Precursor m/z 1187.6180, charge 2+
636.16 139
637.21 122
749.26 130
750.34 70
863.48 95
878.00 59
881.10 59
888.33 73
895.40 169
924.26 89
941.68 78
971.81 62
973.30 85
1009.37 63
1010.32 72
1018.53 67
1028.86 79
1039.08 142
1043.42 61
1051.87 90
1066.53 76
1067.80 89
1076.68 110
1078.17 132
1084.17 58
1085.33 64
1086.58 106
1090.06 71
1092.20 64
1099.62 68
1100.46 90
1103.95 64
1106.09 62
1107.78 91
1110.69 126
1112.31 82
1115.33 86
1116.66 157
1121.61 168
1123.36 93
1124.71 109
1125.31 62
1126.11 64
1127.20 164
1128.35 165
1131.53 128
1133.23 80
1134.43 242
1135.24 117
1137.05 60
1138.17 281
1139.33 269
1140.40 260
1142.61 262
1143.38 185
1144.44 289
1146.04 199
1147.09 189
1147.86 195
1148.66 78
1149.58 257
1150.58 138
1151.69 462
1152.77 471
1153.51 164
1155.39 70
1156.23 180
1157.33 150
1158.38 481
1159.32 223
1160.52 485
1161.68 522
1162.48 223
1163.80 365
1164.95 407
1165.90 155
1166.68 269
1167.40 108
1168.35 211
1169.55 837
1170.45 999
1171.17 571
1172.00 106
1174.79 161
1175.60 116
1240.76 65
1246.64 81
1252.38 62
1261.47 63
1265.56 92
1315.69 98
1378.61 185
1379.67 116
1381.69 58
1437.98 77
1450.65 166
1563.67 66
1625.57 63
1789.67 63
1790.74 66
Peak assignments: y5 at 636.16 | y6 +I at 749.26 | y8 +FL at 1009.37 | y12 at 1450.65 | y13 +I at 1563.67 | y18^2 at 1066.53 | b8 at 924.26 | y9-NH3 at 1121.61 | y6 13C at 750.34
Assignment: IEIDDPQIQAIEFLIFNEAR
Confidence in the match: 0.90
Not ruled out: none
Mods: none
Calculated monoisotopic mass: 2373.2216 Da
Precursor error: -0.1 ppm
Explained intensity: 6%
Cleavages seen: 6 of 19
Order not fixed by the main ion series: I1-E2, I3-Q7, Q9-E12, F13-L14, F16-R20

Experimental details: Protease: trypsin. Fragmentation = CID. MS2 resolution: low (0.5 m/z tolerance).